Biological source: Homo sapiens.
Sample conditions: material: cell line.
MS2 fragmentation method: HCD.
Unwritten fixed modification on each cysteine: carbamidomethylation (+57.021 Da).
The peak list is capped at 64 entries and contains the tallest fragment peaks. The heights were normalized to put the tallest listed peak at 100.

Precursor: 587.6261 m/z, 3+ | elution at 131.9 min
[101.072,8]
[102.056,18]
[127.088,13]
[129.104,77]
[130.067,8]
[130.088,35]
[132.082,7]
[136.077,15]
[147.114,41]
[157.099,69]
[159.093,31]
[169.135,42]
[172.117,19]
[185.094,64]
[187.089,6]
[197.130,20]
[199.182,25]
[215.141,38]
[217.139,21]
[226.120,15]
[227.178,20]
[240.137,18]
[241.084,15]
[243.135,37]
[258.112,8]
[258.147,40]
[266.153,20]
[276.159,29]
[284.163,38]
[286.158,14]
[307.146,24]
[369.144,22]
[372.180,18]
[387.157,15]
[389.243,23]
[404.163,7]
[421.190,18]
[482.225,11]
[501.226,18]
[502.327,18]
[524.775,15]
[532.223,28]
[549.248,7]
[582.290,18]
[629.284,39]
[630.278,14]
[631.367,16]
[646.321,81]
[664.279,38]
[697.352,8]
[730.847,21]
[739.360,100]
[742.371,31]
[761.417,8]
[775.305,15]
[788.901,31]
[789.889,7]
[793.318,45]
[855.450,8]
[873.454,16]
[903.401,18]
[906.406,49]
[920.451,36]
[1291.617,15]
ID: SPVWGADKCEELLEK [0.99]
Theoretical neutral mass: 1759.8451 Da
Precursor error: +6.5 ppm
Bond coverage: 11 of 14
From protein: Core histone macro-H2A.1 (MACROH2A1, O75367)
Protein positions: 275-289
Stretches of unproven order: S1-P2, G5-A6, C9-E10
Annotation:
- E immonium, 102.056
- y1-H2O, 129.104
- y2-NH3++, 130.067
- y1-NH3, 130.088
- y1, 147.114
- a2, 157.099
- W immonium, 159.093
- internal PV-CO, 169.135
- b2, 185.094
- internal PV, 197.130
- internal LL-CO, 199.182
- internal EL-CO, 215.141
- internal LL, 227.178
- internal EL, 243.135
- y2-H2O, 258.147
- b3-H2O, 266.153
- y2, 276.159
- b3, 284.163
- internal VW, 286.158
- internal EEL, 372.180
- y3, 389.243
- internal DKC, 404.163
- y4, 502.327
- y8++, 524.775
- y9++, 582.290
- b11++, 630.278
- y5, 631.367
- y11++, 646.321
- y12-NH3++, 730.847
- y12++, 739.360
- y13++, 788.901
- y7, 920.451